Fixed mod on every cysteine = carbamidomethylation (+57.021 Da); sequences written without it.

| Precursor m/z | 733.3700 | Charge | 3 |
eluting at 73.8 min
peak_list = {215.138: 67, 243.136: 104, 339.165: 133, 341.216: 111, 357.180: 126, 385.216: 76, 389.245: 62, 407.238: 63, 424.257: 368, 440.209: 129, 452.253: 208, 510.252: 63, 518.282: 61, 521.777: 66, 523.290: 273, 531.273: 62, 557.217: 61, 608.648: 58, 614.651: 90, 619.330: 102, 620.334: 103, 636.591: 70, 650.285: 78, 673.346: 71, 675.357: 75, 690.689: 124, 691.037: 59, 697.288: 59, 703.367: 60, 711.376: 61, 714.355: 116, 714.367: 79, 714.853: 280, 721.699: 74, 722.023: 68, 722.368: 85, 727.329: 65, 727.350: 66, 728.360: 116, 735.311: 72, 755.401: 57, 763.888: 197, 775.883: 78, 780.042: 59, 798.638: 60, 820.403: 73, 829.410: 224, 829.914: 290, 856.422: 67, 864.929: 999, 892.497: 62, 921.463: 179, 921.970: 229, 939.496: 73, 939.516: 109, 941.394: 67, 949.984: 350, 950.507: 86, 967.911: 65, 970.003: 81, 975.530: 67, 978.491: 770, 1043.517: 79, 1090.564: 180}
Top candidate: ELGGIAMVHAEN[+0.9840]GSVITELEK
Assignment confidence: very high, 98%
Other candidates: none found
Chemical formula: C94H156N24O34S
Monoisotopic mass: 2197.0936 Da
Mass error: -2.5 ppm
Intensity explained: 58%
Precursor neutral mass: 2197.088 Da
Ion assignments: 215.138 a2+ | 243.136 b2+ | 339.165 b4-H2O+ | 341.216 internal LGGI | 357.180 b4+ | 407.238 y7-H2O++ | 452.253 b5-H2O+ | 518.282 y4+ | 523.290 b6-H2O+ | 619.330 y5+ | 714.355 y13++ | 763.888 y14++ | 820.403 y15-H2O++ | 829.410 y15++ | 829.914 y15++ isotope | 856.422 y16-NH3++ | 864.929 y16++ | 921.463 y17++ | 921.970 y17++ isotope | 949.984 y18++ | 975.530 y9+ | 978.491 y19++ | 1090.564 y10+

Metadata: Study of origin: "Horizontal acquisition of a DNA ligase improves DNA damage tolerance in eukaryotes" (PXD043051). The sample derives from Adineta vaga. Experimental condition: material: whole animal soluble protein extract. The sample was digested using trypsin. Instrument | timsTOF Pro.